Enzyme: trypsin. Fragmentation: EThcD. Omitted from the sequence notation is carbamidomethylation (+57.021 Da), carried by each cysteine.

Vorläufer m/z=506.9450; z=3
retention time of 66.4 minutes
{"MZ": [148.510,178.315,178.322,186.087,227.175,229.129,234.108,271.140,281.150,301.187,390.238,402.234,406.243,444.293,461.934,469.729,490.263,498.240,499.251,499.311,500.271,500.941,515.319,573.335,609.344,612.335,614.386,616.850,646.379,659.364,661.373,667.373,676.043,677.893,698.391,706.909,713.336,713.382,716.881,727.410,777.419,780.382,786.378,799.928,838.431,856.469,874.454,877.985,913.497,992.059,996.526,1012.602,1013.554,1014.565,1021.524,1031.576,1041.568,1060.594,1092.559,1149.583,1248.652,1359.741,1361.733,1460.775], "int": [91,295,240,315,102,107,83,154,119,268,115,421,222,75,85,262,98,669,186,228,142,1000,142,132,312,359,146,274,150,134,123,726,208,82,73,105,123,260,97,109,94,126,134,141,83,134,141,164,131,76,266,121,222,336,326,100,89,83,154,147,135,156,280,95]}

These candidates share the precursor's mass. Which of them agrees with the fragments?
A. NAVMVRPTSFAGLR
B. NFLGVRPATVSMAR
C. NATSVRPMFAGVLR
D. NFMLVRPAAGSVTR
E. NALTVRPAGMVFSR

Answer: C
In terms of matched b, y, c and z ions, the counts are 5 for A, 1 for B, 16 for C, 2 for D and 4 for E.

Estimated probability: 99%
Annotated peaks: 186.087 -> b2, 444.293 -> y4, 490.263 -> c5, 499.311 -> z5, 500.941 -> p-H2O+++, 573.335 -> y10++, 616.850 -> y11++, 646.379 -> z6, 659.364 -> z12++, 667.373 -> y12++, 777.419 -> z7, 874.454 -> c8, 1021.524 -> c9, 1031.576 -> z9+H, 1092.559 -> c10, 1149.583 -> c11, 1248.652 -> c12, 1361.733 -> c13